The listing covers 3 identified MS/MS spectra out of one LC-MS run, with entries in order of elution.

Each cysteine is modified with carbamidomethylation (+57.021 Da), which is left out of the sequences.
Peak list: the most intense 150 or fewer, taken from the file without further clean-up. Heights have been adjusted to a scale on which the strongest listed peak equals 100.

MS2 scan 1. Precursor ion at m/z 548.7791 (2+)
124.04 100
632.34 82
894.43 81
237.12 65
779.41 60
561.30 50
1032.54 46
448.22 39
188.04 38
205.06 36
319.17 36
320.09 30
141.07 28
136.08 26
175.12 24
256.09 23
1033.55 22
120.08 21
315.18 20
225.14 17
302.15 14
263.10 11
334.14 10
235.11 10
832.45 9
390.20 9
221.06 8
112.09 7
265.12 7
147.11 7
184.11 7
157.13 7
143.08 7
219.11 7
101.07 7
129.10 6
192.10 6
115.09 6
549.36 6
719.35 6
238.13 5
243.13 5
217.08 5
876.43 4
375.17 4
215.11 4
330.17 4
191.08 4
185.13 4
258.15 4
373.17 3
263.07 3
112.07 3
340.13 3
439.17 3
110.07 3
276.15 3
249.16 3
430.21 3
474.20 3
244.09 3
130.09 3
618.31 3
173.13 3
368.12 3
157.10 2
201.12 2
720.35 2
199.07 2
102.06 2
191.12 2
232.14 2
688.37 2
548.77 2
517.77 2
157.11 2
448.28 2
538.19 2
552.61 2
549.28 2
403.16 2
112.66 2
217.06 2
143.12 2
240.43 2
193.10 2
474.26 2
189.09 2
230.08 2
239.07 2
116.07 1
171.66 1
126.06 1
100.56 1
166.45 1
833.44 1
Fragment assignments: imm. E at 102.06, y1-H2O at 129.10, y1-NH3 at 130.09, imm. Y at 136.08, y1 at 147.11, a2 at 237.12, a2 M+1 at 238.13, y2-H2O at 258.15, b2 at 265.12, y2 at 276.15, y3-NH3 at 373.17, y3 at 390.20, y5 at 618.31, y6 at 719.35, y6 M+1 at 720.35, y7 at 832.45
Best hit: TYITDINEK
Chance of being right: 0.90
Another precursor seems to contribute: GM[Oxidation]DFAIESGR (2+), giving y1 at 175.12, b2 at 205.06, y2 at 232.14, y3 at 319.17, b3 at 320.09, y4 at 448.22, b5 at 538.19, y5 at 561.30, y6 at 632.34, y7 at 779.41, y8 at 894.43

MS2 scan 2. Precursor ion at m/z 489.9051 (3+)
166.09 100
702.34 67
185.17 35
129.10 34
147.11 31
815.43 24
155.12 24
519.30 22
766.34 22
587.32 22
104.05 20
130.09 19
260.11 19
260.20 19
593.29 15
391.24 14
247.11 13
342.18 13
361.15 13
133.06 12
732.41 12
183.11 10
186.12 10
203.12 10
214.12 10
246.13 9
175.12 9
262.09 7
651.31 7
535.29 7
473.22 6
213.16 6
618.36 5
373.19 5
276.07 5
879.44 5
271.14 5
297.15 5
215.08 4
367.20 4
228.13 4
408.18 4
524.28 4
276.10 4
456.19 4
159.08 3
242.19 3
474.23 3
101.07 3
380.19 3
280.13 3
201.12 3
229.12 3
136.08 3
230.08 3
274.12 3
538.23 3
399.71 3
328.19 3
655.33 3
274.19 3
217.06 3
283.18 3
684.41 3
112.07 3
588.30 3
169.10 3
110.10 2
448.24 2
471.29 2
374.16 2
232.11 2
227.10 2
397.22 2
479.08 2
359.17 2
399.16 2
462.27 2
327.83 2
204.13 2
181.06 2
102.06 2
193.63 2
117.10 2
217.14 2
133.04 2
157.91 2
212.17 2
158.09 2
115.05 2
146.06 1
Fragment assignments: imm. E at 102.06, y1-H2O at 129.10, y1-NH3 at 130.09, imm. C(cam) at 133.04, imm. Y at 136.08, y1 at 147.11, y2-H2O at 186.12, y2 at 204.13, b2 at 276.07, y5^2 at 297.15, y3 at 367.20, y10-NH3^2 at 588.30, y5 at 593.29
Best hit: DCVCIVKPEYGK
Chance of being right: 0.90
Another precursor seems to contribute: VM[Oxidation]NVGAMIK (2+), giving b2 at 247.11, y2 at 260.20, b3 at 361.15, y3 at 391.24, y5 at 519.30, y6 at 618.36, y7 at 732.41

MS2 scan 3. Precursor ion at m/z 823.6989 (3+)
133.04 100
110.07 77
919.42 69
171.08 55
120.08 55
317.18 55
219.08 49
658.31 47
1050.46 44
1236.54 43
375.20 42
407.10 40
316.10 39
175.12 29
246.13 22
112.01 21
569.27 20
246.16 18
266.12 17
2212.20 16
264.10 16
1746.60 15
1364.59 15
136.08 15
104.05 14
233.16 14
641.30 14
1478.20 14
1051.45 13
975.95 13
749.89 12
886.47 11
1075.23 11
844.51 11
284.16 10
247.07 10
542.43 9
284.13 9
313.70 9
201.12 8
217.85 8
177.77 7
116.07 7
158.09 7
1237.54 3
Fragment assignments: imm. M at 104.05, imm. H at 110.07, imm. F at 120.08, imm. C(cam) at 133.04, y1-NH3 at 158.09, y1 at 175.12, int TV at 201.12, a2 at 219.08, y2 at 246.16, b2 at 247.07, int HQ at 266.12, int PAD at 284.13, y3 at 375.20, b3 at 407.10, y6-NH3 at 641.30, y6 at 658.31, y9 at 919.42, y10 at 1050.46, y11 at 1236.54, y11 M+1 at 1237.54, y12 at 1364.59
Best hit: DMCITTVFHQWMGGFPADEAR
Chance of being right: 0.99

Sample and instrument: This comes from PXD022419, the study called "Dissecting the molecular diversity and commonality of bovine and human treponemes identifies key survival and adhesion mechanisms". Sample conditions: organism: Treponema pedis; material: cell pellet. Proteolysis: trypsin. Which instrument? Q Exactive.